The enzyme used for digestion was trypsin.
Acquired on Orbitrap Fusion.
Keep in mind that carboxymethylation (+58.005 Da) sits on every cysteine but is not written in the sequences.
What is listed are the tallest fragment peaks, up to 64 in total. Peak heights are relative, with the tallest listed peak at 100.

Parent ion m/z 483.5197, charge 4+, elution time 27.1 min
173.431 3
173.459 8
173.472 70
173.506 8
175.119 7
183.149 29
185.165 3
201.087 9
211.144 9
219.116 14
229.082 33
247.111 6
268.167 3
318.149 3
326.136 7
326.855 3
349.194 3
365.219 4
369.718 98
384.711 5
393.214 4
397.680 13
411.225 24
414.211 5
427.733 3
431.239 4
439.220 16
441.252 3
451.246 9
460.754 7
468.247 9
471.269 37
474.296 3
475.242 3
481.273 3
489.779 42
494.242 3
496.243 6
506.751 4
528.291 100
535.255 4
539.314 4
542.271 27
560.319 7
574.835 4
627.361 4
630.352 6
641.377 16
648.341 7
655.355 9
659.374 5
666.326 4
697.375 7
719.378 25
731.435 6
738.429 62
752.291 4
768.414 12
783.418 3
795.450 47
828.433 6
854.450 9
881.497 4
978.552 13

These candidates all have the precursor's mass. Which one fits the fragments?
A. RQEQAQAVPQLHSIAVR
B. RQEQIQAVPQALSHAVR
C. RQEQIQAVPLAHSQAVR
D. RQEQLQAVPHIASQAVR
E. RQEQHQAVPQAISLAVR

C, sequence RQEQIQAVPLAHSQAVR. b and y ions matched to peaks: 3 for A, 14 for B, 19 for C, 15 for D and 3 for E.

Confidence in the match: near certain, 99%
Annotation: y_1 (175.119), y_9³⁺ (326.855), y_6²⁺ (349.194), y_7²⁺ (384.711), b_3 (414.211), b_7²⁺ (427.733), y_8²⁺ (441.252), y_9²⁺ (489.779), y_10²⁺ (539.314), b_4 (542.271), y_5 (560.319), y_11²⁺ (574.835), a_5 (627.361), y_12-NH3²⁺ (630.352), b_5 (655.355), y_6 (697.375), y_7 (768.414), b_6 (783.418), b_7 (854.450), y_8 (881.497), y_9 (978.552)